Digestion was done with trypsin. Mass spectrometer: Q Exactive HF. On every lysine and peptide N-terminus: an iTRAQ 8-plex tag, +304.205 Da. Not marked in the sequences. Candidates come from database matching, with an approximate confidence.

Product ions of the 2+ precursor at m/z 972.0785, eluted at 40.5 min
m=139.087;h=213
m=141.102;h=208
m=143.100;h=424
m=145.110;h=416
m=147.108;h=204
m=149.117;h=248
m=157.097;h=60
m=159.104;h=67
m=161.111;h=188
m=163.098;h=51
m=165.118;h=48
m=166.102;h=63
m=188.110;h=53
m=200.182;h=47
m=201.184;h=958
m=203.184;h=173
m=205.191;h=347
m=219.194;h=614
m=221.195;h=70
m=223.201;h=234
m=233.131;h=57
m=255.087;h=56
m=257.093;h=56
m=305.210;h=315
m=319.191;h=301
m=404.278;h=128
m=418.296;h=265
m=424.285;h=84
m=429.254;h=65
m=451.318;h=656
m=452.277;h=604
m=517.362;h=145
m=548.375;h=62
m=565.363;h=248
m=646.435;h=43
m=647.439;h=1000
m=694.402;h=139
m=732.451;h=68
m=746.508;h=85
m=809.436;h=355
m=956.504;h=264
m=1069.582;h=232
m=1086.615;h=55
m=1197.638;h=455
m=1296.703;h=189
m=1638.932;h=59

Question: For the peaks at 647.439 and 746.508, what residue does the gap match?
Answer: A difference of 99.069 is observed; it matches valine (V), residue mass 99.068.

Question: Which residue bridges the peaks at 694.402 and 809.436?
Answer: Spacing 115.034 -> aspartate (D), residue mass 115.027.

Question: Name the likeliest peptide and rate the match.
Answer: FIEDFLQVPVK (secure, 99%)

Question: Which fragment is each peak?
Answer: {"305.210": "tag ion", "424.285": "a1", "451.318": "y1", "452.277": "b1", "565.363": "b2", "647.439": "y3", "694.402": "b3", "746.508": "y4", "809.436": "b4", "956.504": "b5", "1069.582": "b6", "1197.638": "b7", "1296.703": "b8"}

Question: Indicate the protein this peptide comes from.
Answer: Adenylosuccinate synthetase (A0A3Q1G2L4), residues 448 to 458.